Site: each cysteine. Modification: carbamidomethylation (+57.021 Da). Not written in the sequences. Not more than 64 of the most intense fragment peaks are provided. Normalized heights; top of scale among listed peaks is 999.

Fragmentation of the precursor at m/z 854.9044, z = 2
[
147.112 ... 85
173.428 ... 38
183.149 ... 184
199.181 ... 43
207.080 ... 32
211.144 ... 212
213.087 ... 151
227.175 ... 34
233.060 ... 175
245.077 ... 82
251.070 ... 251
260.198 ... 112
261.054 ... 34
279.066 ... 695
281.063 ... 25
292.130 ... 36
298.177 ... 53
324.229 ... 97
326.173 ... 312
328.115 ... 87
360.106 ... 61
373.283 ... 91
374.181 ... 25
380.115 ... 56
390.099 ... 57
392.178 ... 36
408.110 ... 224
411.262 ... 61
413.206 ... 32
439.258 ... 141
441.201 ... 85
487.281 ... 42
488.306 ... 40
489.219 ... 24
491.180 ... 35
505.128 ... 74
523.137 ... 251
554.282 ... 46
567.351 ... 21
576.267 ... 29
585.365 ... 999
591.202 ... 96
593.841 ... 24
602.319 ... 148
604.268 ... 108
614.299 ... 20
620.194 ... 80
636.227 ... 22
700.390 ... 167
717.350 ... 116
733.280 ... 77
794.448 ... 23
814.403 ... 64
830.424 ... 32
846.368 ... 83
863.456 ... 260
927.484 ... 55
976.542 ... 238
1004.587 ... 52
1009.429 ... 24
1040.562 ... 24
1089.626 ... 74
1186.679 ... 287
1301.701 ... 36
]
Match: M(+31.99)DEDPLLYDPDIIK [90%]
Mods: dioxidation on M1; Chemical formula: C75H117N15O28S; Calculated mass: 1707.7913 Da; Mass error: +1.7 ppm; Share of listed intensity explained: 83%; Backbone bonds with an ion: 12 of 13; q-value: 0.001; Protein's organism: Fusobacterium nucleatum; Observed mass: 1707.794 Da; Order not shown by the fragments: M1-D2
Peak annotations: y1 (147.112); y2 (260.198); y3 (373.283); y4 (488.306); y5 (585.365); y6 (700.390); y7 (863.456); y8 (976.542); y9 (1089.626); y10 (1186.679); y10++ (593.841); y11 (1301.701); b2 (279.066); b3 (408.110); b4 (523.137); b5 (620.194); b6 (733.280); b7 (846.368); b8 (1009.429); y5-H2O (567.351); b2-H2O (261.054); b3-H2O (390.099); b4-H2O (505.128); a2 (251.070); a3 (380.115); int. PL-CO (183.149); int. LL-CO (199.181); int. PL (211.144); int. DP (213.087); int. LL (227.175); int. DE (245.077); int. PLL (324.229); int. DPL (326.173); int. DPD (328.115); int. DED (360.106); int. DPLL (439.258); int. DPDI (441.201); int. YDPD (491.180); int. PLLYD (602.319)

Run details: The sample originates from Fusobacterium nucleatum subsp. nucleatum ATCC 23726. Sample conditions: strain: ATCC 23726. Peptides were generated by digestion with trypsin. Tandem mass spectra were obtained on Orbitrap Fusion by means of HCD fragmentation.